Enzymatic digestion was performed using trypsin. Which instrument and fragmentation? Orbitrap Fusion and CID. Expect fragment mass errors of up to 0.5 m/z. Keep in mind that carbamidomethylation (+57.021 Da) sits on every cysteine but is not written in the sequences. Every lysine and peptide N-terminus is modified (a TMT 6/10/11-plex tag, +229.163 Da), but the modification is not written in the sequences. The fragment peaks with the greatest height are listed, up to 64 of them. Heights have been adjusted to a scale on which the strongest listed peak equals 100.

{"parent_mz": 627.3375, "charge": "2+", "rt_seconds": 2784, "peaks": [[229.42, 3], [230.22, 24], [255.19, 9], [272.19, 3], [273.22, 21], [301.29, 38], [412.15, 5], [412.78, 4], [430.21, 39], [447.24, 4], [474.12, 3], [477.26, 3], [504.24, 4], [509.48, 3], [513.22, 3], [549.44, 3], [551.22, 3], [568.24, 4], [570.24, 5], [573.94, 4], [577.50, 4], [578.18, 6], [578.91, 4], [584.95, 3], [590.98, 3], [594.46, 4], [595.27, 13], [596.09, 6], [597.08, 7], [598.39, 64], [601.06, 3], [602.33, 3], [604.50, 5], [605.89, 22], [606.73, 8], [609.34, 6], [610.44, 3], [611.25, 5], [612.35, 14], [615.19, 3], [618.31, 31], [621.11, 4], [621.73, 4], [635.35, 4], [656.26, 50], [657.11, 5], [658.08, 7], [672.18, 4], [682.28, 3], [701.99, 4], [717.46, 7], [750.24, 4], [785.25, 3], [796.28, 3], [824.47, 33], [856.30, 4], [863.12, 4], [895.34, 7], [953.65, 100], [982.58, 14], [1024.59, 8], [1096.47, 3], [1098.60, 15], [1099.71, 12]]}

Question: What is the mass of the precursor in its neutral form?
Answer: Take the m/z, subtract 1.00728, multiply what remains by 2, and you get 1252.660 Da.

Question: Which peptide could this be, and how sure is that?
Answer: APAEPEASPR
Conf.: high, 99%

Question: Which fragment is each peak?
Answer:
- 272.19: y2
- 430.21: y4
- 656.26: y6
- 953.65: y9
- 301.29: b1
- 598.39: b4
- 824.47: b6
- 982.58: b8
- 255.19: y2-NH3
- 273.22: a1
- 618.31: p-H2O²⁺
- 657.11: y6 M+1

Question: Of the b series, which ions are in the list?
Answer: b1, b4, b6 and b8.

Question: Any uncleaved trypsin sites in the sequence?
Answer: No missed sites.

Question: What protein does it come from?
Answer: Narbonolide/10-deoxymethynolide synthase PikA1 (PAPYR_8948, A0ABQ8U9J5), residues 1655 to 1664.